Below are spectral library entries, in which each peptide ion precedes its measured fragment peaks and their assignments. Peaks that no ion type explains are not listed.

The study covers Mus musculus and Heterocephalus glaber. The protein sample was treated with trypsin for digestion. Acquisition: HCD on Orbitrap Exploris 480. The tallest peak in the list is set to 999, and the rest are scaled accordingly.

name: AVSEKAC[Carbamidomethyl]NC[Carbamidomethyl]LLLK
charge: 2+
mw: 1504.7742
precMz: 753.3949
Mass  INTENSITY  label
129.1025  913  y1-H2O
143.1186  579  a2
147.1133  750  y1
171.1130  397  b2
240.1352  181  b3-H2O
258.1421  332  b3
260.1971  453  y2
316.1498  187  internal VSE
373.2856  241  y3
387.1876  688  b4
560.3038  449  y9 2+
668.3436  923  y11 2+
920.4758  273  y7
991.5029  999  y8
1133.4976  316  b10
1246.5837  254  b11
1335.6854  298  y11
Confidence in the match: 99%

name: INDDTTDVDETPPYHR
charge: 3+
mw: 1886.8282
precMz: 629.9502
Mass  INTENSITY  label
175.1193  117  y1
211.1097  44  b2-NH3
217.0818  62  internal DT
245.0770  66  internal DE
312.1806  49  y2
335.1778  261  y5 2+
572.2943  295  y4
652.3224  69  y5-NH3
669.3478  999  y5
770.3885  230  y6
775.3145  100  b7
899.4405  141  y7
1014.4667  310  y8
1113.5464  99  y9
1228.5754  109  y10
Confidence in the match: 99%

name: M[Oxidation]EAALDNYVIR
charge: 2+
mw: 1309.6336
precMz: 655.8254
Mass  INTENSITY  label
175.1193  220  y1
249.0908  290  a2
259.0738  122  b2-H2O
277.0855  340  b2
284.1259  210  b3-CH4SO
348.1223  460  b3
419.1571  110  b4
664.3772  453  y5
779.4009  622  y6
963.5251  999  y8
1034.5686  777  y9
1163.6075  189  y10
Confidence in the match: 99%